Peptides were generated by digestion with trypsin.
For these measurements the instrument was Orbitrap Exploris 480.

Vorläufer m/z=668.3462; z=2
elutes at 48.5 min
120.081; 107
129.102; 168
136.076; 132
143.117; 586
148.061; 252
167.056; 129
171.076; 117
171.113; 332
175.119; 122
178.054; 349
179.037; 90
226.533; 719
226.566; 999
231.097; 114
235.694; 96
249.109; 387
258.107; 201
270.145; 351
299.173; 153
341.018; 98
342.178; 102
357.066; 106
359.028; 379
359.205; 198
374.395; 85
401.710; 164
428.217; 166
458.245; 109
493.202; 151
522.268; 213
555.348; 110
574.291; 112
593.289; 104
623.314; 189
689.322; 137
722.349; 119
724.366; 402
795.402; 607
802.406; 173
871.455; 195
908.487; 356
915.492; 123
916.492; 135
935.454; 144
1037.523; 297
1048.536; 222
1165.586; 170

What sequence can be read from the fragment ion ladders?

Precursor m/z 668.3462 at 2+ works out to 1334.678 Da neutral mass.

y ions, from the C-terminus, starting at water plus a proton (19.018):
y1 175.119: +156.101 = R
y3 359.205: +184.086 = possibly P + S
y4 522.268: +163.063 = Y
y5 623.314: +101.046 = T
y6 724.366: +101.052 = T
y7 795.402: +71.036 = A
y8 908.487: +113.085 = L/I
y9 1037.523: +129.036 = E
y10 1165.586: +128.063 = Q
From the last y ion to the intact peptide (MH+): 170.10 = possibly A + V, or G + L/I

b series, N-terminal residue first, counted from a proton (1.007):
b2 171.113: +170.106 = possibly A + V, or G + L/I
b3 299.173: +128.060 = Q
b4 428.217: +129.044 = E

So far the sequence reads [gap 170.106]QELATTY[gap 184.086]R, with masses in place of the unread parts. Each L may be isoleucine.

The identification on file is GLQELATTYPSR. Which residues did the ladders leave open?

Gap 170.106 -> GL (170.106)
Gap 184.086 -> PS (184.085)
Calculated mass 1334.683 Da; observed 1334.678 Da.

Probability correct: 0.99
Labelled peaks:
- Imm-Y, 136.076
- a2, 143.117
- b2, 171.113
- y1, 175.119
- b3, 299.173
- y3-NH3, 342.178
- y3, 359.205
- b4, 428.217
- y4, 522.268
- y10-H2O 2+, 574.291
- y5, 623.314
- y6, 724.366
- y7, 795.402
- y8, 908.487
- y9, 1037.523
- y10, 1165.586